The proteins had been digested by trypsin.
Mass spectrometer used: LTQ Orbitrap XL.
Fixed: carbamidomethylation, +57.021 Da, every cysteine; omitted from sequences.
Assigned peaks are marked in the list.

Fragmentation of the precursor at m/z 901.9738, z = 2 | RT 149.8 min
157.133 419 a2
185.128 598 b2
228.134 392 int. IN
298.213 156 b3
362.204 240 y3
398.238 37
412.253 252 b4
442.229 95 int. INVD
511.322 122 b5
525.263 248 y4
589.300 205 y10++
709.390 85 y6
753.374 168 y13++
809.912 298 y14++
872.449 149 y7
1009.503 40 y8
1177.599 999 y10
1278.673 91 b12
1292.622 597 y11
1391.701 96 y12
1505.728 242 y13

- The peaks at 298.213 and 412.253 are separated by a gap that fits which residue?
  Taking the difference yields 114.040, in agreement with asparagine (N), residue mass 114.043.

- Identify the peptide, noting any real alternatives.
  AIINVDPAHYAIYSQK
Confidence: near certain, 99%
Other candidates: none

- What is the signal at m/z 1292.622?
  The peak at m/z 1292.622 is y11: the last 11 residues (DPAHYAIYSQK), charge 1+.

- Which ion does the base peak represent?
  The ion at m/z 1177.599 is y10, corresponding to the last 10 residues (PAHYAIYSQK), charge 1+.